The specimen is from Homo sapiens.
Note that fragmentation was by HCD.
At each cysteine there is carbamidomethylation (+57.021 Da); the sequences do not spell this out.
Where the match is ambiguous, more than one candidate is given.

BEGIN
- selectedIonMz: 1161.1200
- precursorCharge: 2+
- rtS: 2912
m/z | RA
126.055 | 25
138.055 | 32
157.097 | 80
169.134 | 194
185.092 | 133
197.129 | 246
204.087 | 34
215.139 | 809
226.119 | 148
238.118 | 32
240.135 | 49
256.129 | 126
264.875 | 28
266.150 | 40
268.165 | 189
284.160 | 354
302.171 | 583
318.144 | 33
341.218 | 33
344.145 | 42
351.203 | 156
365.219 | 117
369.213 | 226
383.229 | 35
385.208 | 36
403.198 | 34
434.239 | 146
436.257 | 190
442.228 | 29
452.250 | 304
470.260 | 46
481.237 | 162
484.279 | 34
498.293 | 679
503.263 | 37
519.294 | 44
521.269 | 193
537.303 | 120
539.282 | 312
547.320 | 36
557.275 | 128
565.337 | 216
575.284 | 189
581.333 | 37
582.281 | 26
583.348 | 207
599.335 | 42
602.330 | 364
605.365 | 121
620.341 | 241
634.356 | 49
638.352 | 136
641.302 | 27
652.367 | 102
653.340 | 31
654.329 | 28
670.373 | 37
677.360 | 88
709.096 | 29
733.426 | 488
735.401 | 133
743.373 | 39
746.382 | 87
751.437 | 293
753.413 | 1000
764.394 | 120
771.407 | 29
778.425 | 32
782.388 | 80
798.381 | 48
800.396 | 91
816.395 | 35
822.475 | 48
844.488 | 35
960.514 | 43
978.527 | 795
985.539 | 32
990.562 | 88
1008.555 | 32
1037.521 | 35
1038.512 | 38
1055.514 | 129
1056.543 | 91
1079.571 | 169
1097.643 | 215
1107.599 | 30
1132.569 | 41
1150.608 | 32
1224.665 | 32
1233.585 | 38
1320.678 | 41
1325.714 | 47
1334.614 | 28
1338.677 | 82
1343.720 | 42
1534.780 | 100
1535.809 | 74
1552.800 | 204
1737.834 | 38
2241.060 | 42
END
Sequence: SVPVATTLPAAYATPQPGTPVSPV
Match confidence: 98%
Formula: C106H169N25O33
Calculated mass: 2320.2315 Da
Mass error: -2.6 ppm
Cleavages seen: 11 of 23
Taxon: Homo sapiens
Observed mass: 2320.225 Da
Fragment assignments: 157.10: internal SP-CO; 185.09: internal SP; 197.13: y2-H2O; 215.14: y2; 226.12: internal PQ; 238.12: internal PGT-H2O; 240.14: internal PAA; 256.13: internal PGT; 266.15: b3-H2O; 268.17: internal PVA; 284.16: b3; 302.17: y3; 365.22: b4-H2O; 369.21: internal PVAT; 383.23: b4; 385.21: internal TPVS; 403.20: internal PAAY; 436.26: b5-H2O; 452.25: internal PGTPV; 470.26: internal PVATT; 481.24: internal PQPGT; 498.29: y5; 537.30: b6-H2O; 539.28: internal PGTPVS; 575.28: internal PAAYAT; 581.33: y6-H2O; 583.35: internal PVATTL; 599.34: y6; 638.35: b7-H2O; 735.40: y8-H2O; 751.44: b8-H2O; 753.41: y8; 960.51: y10-H2O; 978.53: y10; 990.56: b11-H2O; 1079.57: y11; 1150.61: y12; 1224.67: b13-H2O; 1325.71: b14-H2O; 1343.72: b14; 1534.78: y16-H2O; 1552.80: y16